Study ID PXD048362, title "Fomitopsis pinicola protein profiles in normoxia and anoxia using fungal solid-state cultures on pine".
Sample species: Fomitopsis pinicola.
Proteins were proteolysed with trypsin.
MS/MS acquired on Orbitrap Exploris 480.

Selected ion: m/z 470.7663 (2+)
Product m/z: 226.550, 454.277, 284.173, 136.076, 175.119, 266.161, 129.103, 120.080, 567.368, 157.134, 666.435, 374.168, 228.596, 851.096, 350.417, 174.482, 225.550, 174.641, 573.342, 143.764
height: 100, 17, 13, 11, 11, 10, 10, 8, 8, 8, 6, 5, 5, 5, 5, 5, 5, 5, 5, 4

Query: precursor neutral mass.
Using (m/z − 1.00728) × 2, the mass is 939.518 Da.

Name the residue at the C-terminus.
Residue: lysine (K).

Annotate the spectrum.
129.103 → y1-H2O
136.076 → imm. Y
266.161 → y2-H2O
284.173 → y2
374.168 → b3
454.277 → y4
567.368 → y5
666.435 → y6

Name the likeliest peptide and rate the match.
[Gln->pyro-Glu]-QYVLGIHK [99%]